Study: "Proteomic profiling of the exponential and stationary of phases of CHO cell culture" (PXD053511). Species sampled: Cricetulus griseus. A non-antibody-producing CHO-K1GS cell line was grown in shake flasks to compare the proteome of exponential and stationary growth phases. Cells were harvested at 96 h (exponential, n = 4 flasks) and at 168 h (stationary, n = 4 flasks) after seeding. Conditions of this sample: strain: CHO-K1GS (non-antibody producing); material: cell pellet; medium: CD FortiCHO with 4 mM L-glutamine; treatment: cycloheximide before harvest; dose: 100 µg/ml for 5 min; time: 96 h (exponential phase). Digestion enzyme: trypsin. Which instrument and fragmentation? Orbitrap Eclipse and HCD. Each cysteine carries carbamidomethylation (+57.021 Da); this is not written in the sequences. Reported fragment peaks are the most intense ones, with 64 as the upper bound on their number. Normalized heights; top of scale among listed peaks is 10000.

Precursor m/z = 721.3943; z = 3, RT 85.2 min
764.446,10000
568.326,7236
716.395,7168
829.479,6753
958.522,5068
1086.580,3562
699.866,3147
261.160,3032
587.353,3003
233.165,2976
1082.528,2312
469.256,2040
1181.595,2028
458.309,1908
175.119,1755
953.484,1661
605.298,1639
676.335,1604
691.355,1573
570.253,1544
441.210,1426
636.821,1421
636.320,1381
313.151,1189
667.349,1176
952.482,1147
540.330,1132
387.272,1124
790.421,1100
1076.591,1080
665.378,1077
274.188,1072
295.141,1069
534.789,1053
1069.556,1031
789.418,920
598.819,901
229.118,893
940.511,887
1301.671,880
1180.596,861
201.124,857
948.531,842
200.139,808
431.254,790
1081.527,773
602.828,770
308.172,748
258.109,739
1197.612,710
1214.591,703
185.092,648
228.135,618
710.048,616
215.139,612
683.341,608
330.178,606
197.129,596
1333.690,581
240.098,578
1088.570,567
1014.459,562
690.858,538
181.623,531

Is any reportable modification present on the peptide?
No.

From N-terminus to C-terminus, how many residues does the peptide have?
The peptide has 19 residues.

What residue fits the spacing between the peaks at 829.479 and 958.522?
With a residue mass of 129.043, glutamate (E) matches the gap of 129.043.

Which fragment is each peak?
175.119: y1 | 185.092: int PS | 197.129: int VP | 233.165: a2 | 240.098: int QE-18 | 258.109: int QE | 261.160: b2 | 274.188: y2 | 295.141: int PSQ-18 | 308.172: int AHV | 313.151: int PSQ | 387.272: y3 | 431.254: b8^2+ | 441.210: int PSQQ | 458.309: y4 | 469.256: b4 | 534.789: y9-18^2+ | 540.330: a5 | 568.326: b5 | 570.253: int PSQQE | 587.353: y5 | 598.819: y10-18^2+ | 602.828: b11^2+ | 665.378: b6 | 667.349: b12^2+ | 683.341: int PSQQEI | 690.858: y12-18^2+ | 691.355: y12-17^2+ | 699.866: y12^2+ | 716.395: y6 | 764.446: b7 | 789.418: y14-17^2+ | 829.479: y7 | 940.511: y8-18 | 948.531: b9 | 958.522: y8 | 1069.556: y9-17 | 1076.591: b10 | 1086.580: y9 | 1197.612: y10-17 | 1301.671: y11 | 1333.690: b12

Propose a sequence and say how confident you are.
FIAHVPVPSQQEIEEALVR
Assignment confidence: 99%
Probably co-isolated: FLVEYIAPMTEK, 2+, precursor 720.88. Ions: 605.298: y5 | 676.335: y6 | 952.482: y8 | 1081.527: y9 | 1180.596: y10